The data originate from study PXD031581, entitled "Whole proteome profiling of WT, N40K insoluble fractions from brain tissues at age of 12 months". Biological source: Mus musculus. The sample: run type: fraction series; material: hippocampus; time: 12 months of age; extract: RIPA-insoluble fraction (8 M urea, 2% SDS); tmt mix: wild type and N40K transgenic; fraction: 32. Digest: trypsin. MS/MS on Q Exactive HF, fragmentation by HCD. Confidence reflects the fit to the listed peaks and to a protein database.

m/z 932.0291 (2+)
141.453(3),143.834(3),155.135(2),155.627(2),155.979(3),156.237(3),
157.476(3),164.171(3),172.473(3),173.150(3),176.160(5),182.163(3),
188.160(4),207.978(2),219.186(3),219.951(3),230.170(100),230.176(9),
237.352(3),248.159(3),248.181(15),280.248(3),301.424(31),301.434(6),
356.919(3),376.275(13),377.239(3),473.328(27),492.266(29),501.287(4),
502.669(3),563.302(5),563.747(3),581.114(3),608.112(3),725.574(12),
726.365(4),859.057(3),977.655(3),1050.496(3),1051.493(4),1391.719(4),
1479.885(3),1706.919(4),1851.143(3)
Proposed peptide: [TMT6plex]-FDAYC[Carbamidomethyl]FK[TMT6plex]PK[TMT6plex], probability 99%
Mods: a TMT 6/10/11-plex tag on the N-terminus, carbamidomethylation on C5, a TMT 6/10/11-plex tag on K7 and a TMT 6/10/11-plex tag on K9
Intensity explained: 52%
Cleavages seen: 7 of 8
Neutral mass: 1862.044 Da
Order taken from the database: F6-K7
Marked peaks:
230.170: tag ion
376.275: y1
377.239: b1
473.328: y2
492.266: b2
563.302: b3
726.365: b4
977.655: y4